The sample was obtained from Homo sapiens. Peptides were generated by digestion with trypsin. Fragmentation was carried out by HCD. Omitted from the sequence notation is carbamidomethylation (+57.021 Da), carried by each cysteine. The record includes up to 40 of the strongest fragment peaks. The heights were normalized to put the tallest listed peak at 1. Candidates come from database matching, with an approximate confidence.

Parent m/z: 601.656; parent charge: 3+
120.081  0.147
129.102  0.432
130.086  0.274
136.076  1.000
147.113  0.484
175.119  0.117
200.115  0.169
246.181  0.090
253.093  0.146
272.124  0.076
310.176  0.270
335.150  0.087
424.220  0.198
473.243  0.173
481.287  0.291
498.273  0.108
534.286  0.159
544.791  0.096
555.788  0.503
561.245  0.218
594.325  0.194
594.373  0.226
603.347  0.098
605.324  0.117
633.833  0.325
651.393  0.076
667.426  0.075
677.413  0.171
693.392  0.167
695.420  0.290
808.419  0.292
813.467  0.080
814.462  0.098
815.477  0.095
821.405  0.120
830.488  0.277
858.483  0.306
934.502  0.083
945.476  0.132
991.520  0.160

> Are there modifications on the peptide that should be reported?
Yes; carbamylation on the N-terminus.

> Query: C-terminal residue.
It is lysine (K).

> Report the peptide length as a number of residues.
It contains 15 residues.

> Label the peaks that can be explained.
129.102 is y1-H2O, 130.086 is y1-NH3, 136.076 is imm(Y), 147.113 is y1, 200.115 is b1, 253.093 is internal HD, 272.124 is internal DVG, 310.176 is y2, 424.220 is y3, 473.243 is y8²⁺, 481.287 is b4, 498.273 is b8²⁺, 555.788 is b9²⁺, 594.325 is y5, 594.373 is b5, 605.324 is b10²⁺, 633.833 is b11²⁺, 667.426 is a6, 677.413 is b6-H2O, 693.392 is y6, 695.420 is b6, 808.419 is y7, 830.488 is a7, 858.483 is b7, 945.476 is y8

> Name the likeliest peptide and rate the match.
(+43.01)-RPAILTYHDVGLNYK (high)

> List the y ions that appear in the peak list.
y1, y2, y3, y5, y6, y7 and y8.

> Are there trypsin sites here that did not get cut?
None present.

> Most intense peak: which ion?
The annotation at m/z 136.076 is imm(Y), which stands for the immonium ion of tyrosine.

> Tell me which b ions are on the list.
b1, b4, b5, b6, b7, b8, b9, b10 and b11.